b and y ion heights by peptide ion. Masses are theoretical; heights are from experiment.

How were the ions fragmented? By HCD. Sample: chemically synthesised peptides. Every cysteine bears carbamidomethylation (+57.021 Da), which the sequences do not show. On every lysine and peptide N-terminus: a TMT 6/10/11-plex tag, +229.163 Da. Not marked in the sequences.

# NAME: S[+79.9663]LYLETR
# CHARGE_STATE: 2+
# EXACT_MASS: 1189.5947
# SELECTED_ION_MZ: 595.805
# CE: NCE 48
[175.1190, 69] <y1>,[276.1666, 100] <y2>,[397.1686, 12] <b1>,[405.2092, 6] <y3>
[510.2526, 2] <b2>,[518.2933, 7] <y4>,[673.3160, 6] <b3>,[681.3566, 7] <y5>
[794.4407, 4] <y6>

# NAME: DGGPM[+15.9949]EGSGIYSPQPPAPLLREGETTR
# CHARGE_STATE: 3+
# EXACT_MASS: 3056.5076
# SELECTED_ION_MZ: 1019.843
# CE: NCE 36
[175.1190, 56] <y1>,[276.1666, 12] <y2>,[345.1971, 81] <b1>,[377.2143, 44] <y3>
[402.2186, 25] <b2>,[459.2401, 44] <b3>,[556.2928, 6] <b4>,[563.2784, 44] <y5>
[586.3251, 12] <y10++>,[670.3701, 6] <y12++>,[692.3210, 12] <y6>,[703.3282, 12] <b5>
[718.8964, 100] <y13++>,[831.4521, 62] <y15++>,[874.9681, 25] <y16++>,[889.3923, 6] <b7>
[956.4998, 25] <y17++>,[976.4243, 6] <b8>,[1013.0418, 6] <y18++>,[1033.4458, 31] <b9>
[1041.5526, 19] <y19++>,[1085.0686, 12] <y20++>,[1113.5793, 69] <y21++>,[1146.5299, 25] <b10>
[1178.1006, 19] <y22++>,[1339.7328, 6] <y12>,[1357.1661, 6] <y26++>,[1396.6252, 19] <b12>
[1436.7856, 19] <y13>

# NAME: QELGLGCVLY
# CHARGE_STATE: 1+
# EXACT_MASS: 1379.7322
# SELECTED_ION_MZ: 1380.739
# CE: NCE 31
[358.2288, 28] <b1>,[487.2714, 67] <b2>,[600.3555, 60] <b3>,[657.3769, 77] <b4>
[770.4610, 68] <b5>,[827.4824, 47] <b6>,[894.4753, 3] <y8>,[987.5131, 100] <b7>
[1086.5815, 77] <b8>,[1199.6655, 63] <b9>

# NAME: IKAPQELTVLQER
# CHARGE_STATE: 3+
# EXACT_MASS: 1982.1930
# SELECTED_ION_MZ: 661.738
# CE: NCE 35
[175.1190, 62] <y1>,[304.1616, 4] <y2>,[343.2543, 23] <b1>,[350.7597, 35] <b2++>
[386.2783, 77] <b3++>,[432.2201, 12] <y3>,[434.8047, 4] <b4++>,[498.8340, 50] <b5++>
[545.3042, 19] <y4>,[563.3552, 100] <b6++>,[606.8328, 8] <y10++>,[619.8973, 50] <b7++>
[644.3726, 19] <y5>,[670.4211, 77] <b8++>,[700.5121, 12] <b2>,[719.9553, 42] <b9++>
[745.4203, 46] <y6>,[771.5493, 15] <b3>,[776.4974, 23] <b10++>,[820.9803, 46] <y12++>
[840.5267, 12] <b11++>,[858.5043, 42] <y7>,[905.0479, 23] <b12++>,[987.5469, 35] <y8>
[1115.6055, 12] <y9>,[1125.7032, 4] <b6>,[1212.6583, 65] <y10>,[1283.6954, 19] <y11>